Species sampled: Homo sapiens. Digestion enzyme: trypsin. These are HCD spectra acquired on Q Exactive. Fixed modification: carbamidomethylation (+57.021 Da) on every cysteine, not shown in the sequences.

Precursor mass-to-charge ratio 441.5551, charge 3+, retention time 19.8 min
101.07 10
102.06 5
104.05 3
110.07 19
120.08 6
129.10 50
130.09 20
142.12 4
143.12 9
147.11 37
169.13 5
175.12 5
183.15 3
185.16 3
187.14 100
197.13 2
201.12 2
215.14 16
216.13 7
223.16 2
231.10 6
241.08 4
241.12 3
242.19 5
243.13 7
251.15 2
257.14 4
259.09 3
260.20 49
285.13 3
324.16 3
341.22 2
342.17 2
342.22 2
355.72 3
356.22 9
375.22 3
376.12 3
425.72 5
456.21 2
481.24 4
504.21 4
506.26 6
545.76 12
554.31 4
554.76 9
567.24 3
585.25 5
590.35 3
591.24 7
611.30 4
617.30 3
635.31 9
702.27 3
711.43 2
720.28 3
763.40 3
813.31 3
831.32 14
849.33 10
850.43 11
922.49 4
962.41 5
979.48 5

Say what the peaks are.
- y1, 147.11
- y2, 260.20
- y3, 375.22
- y4, 506.26
- y5, 635.31
- y6, 763.40
- y7, 850.43
- y7^2, 425.72
- y8, 979.48
- y9^2, 554.76
- y10^2, 611.30
- b2, 215.14
- y1-18, 129.10
- y1-17, 130.09
- y2-18, 242.19
- y5-18, 617.30
- y8-18^2, 481.24
- y9-18^2, 545.76
- b2-18, 197.13
- a2, 187.14
- int. SK, 216.13
- int. EE-28, 231.10
- int. EE-18, 241.08
- int. LE, 243.13
- int. EE, 259.09
- int. EMD, 376.12
- int. KEMD, 504.21
- immonium E, 102.06
- immonium M, 104.05

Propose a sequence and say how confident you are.
TLEESKEMDIK (confidence 99%)